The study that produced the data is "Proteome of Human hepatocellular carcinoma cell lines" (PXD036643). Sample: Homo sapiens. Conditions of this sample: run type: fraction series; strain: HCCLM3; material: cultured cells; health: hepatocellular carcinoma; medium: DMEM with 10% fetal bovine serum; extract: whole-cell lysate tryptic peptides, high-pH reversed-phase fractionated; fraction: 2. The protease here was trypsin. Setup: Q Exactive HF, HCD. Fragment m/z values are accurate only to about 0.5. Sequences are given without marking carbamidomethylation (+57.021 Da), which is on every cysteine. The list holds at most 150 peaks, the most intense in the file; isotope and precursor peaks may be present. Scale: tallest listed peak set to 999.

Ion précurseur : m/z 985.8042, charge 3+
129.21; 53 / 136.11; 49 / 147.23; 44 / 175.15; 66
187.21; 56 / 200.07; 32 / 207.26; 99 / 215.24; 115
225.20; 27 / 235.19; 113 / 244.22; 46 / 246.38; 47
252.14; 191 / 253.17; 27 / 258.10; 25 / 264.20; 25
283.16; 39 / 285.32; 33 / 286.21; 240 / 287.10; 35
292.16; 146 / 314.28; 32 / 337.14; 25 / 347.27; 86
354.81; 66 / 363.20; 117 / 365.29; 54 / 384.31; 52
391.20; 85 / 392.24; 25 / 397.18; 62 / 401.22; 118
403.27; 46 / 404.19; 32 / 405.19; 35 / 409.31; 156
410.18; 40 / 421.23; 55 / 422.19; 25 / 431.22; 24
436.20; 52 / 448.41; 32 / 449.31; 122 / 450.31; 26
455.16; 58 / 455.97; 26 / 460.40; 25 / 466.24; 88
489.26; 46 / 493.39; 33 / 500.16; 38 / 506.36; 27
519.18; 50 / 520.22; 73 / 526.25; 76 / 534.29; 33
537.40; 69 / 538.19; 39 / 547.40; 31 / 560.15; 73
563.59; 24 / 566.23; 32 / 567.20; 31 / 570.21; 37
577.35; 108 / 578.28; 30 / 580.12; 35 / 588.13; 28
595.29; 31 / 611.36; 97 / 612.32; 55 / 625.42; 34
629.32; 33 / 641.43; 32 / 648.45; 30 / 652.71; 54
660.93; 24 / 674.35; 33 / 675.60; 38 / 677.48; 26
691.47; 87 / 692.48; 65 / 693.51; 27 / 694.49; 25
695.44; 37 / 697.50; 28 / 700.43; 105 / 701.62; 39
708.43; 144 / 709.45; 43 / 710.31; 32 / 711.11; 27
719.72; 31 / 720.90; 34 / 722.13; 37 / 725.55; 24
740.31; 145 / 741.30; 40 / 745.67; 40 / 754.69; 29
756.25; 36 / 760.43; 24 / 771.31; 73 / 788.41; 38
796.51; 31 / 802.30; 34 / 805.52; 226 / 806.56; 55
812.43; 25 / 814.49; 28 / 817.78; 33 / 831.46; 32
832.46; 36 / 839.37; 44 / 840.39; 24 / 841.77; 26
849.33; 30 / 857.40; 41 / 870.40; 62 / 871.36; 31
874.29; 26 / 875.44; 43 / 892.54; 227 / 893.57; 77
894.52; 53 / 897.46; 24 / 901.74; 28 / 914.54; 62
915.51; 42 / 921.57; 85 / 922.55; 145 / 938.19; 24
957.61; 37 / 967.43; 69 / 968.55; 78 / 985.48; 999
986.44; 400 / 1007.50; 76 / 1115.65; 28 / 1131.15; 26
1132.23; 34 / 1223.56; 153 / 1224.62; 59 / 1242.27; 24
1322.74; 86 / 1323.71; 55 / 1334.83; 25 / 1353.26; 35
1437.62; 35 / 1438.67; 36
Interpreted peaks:
- 175.15: y1+
- 401.22: y3+
- 611.36: y5+
- 708.43: y6+
- 805.52: y7+
- 892.54: y8+
- 1007.50: y9+
- 1223.56: y11+
- 1322.74: y12+
- 1437.62: y13+
- 1131.15: y21++
- 252.14: b2+
- 365.29: b3+
- 436.20: b4+
- 695.44: b7+
- 832.46: b8+
- 460.40: b9++
- 875.44: y8-NH3+
- 709.45: y6+ isotope
- 806.56: y7+ isotope
- 893.57: y8+ isotope
- 1224.62: y11+ isotope
- 1323.71: y12+ isotope
- 1438.67: y13+ isotope
Interpretation: HNIAGTTHSGAEKDVDVSEDSPPPLPER
Confidence in the match: 99%
Other contenders: none close
Modified residues: none
Chemical formula: C124H195N37O47
Theoretical neutral mass: 2954.4006 Da
Error: -3.3 ppm
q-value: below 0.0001
Protein match: Tyrosine-protein phosphatase non-receptor type 12 (PTPN12, Q05209)
Protein's organism: Homo sapiens